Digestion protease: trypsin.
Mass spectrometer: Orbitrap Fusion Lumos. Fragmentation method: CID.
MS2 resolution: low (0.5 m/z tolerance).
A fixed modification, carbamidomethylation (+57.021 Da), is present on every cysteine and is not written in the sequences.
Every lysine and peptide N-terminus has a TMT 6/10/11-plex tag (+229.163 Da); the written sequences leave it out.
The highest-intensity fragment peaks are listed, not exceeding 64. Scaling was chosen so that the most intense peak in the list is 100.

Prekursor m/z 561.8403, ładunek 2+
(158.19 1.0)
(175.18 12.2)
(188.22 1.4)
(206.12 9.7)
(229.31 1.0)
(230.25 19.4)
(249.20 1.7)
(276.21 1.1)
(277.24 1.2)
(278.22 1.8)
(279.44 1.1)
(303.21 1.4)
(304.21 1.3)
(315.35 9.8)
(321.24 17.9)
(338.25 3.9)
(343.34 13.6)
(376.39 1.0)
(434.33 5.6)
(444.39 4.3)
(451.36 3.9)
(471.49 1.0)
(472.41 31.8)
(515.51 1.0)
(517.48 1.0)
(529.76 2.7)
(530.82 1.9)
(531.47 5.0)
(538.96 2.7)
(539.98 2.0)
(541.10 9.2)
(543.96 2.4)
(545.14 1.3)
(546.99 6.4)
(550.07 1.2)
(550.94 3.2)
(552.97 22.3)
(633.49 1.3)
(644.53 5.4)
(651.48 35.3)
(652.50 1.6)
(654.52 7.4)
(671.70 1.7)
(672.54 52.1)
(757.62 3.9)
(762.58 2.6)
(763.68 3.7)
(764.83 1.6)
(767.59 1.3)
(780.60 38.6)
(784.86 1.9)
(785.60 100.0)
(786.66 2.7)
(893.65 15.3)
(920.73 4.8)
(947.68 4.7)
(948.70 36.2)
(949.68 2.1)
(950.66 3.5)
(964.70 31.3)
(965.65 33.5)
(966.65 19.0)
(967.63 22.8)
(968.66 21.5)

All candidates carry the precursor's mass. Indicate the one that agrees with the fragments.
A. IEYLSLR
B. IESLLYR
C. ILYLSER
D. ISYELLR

B, i.e. IESLLYR. Matched ions (b and y): 6 for A, 10 for B, 5 for C and 5 for D.

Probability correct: 0.95
Peak assignments:
175.18: y1
315.35: a1
321.24: y2-NH3
338.25: y2
343.34: b1
434.33: y3-NH3
444.39: a2
451.36: y3
472.41: b2
531.47: a3
552.97: precursor-H2O++
644.53: a4
651.48: y5
652.50: y5 isotope
654.52: b4-H2O
672.54: b4
757.62: a5
762.58: y6-H2O
780.60: y6
785.60: b5
786.66: b5 isotope
920.73: a6
948.70: b6
949.68: b6 isotope